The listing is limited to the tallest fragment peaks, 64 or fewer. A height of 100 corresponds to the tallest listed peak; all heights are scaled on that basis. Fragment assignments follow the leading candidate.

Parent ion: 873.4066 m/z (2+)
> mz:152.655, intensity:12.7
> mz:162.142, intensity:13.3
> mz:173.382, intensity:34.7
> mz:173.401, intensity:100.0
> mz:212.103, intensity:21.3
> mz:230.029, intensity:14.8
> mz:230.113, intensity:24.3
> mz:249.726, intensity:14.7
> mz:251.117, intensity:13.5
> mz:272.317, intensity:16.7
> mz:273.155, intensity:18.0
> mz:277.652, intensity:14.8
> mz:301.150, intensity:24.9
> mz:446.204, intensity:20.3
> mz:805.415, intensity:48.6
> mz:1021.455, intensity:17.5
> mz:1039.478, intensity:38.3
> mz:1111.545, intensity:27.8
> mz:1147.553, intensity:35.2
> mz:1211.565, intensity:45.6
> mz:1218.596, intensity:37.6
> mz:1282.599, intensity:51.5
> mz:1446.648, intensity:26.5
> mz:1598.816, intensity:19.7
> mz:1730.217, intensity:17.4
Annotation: y7 (805.415) | y9 +SM[Oxidation] (1039.478) | y11 +TA (1211.565) | y12 +A (1282.599) | b3 +ATG (230.113) | b4 +A (301.150) | y9-H2O (1021.455) | y12-CH4SO (1218.596) | b3-H2O (212.103) | b5-H2O (446.204) | a4 (273.155)
Candidate: ATGAYATASM[Oxidation]PEFDGLK (probable, 90%)
Molecular formula: C76H116N18O27S
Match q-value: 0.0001
Precursor neutral mass: 1744.799 Da
Cleavage: one end was not made by the enzyme
Residues the ladder does not order: A1-G3, T7-A8, S9-M10, P11-K17

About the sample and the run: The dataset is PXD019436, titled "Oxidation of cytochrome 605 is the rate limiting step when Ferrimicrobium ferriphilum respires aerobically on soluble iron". The material is from Ferrimicrobium acidiphilum DSM 19497. Recorded for this sample: run type: fraction series; strain: DSM 19497; material: cells; fraction: basic reverse phase fraction 09. The sample was digested using trypsin. The mass spectrometer used was Orbitrap Fusion, with HCD as the fragmentation method.